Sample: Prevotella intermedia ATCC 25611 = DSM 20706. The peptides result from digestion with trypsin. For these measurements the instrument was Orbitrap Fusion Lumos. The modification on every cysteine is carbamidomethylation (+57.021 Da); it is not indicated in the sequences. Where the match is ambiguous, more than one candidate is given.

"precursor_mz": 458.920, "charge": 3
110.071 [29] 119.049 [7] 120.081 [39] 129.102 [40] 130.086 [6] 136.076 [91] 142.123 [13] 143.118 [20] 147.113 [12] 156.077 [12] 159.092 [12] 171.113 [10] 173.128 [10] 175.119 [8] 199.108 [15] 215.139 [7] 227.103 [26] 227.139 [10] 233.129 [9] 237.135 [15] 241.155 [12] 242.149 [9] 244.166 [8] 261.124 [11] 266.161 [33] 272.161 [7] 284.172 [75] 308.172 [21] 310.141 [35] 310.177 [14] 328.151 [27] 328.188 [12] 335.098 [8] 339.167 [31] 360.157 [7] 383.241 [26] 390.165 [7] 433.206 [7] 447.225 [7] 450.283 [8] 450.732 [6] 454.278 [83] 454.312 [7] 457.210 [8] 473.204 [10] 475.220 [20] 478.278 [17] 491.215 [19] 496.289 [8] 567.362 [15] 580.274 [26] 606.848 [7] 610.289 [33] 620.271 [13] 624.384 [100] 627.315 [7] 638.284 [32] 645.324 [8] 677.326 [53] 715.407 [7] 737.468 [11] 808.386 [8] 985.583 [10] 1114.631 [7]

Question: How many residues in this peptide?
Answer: Its length is 12 residues.

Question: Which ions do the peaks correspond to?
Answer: {"y(1)": 147.113, "y(2)": 284.172, "y(3)": 383.241, "y(4)": 454.278, "y(5)": 567.362, "y(6)": 624.384, "y(7)": 737.468, "y(9)": 985.583, "y(10)": 1114.631, "b(2)": 261.124, "b(3)": 390.165, "b(4)": 491.215, "b(5)": 638.284, "b(7)": 808.386, "y(1)-H2O": 129.102, "y(1)-NH3": 130.086, "y(2)-H2O": 266.161, "b(4)-H2O": 473.204, "b(5)-H2O": 620.271, "a(2)": 233.129, "a(5)": 610.289, "int(IG-CO)": 143.118, "int(IG)": 171.113, "int(PE-CO)": 199.108, "int(PE)": 227.103, "int(VH)": 237.135, "int(GIA)": 242.149, "int(AVH)": 308.172, "int(PET-H2O)": 310.141, "int(PET)": 328.151, "int(PETF)": 475.220, "int(PETFIG)": 645.324, "immonium H": 110.071, "immonium F": 120.081, "immonium Y": 136.076}

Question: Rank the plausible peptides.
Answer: YPETFIGIAVHK (0.98)

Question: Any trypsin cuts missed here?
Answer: No missed sites.

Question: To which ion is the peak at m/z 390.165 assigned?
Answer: m/z 390.165: b(3), the first 3 residues (YPE), charge 1+.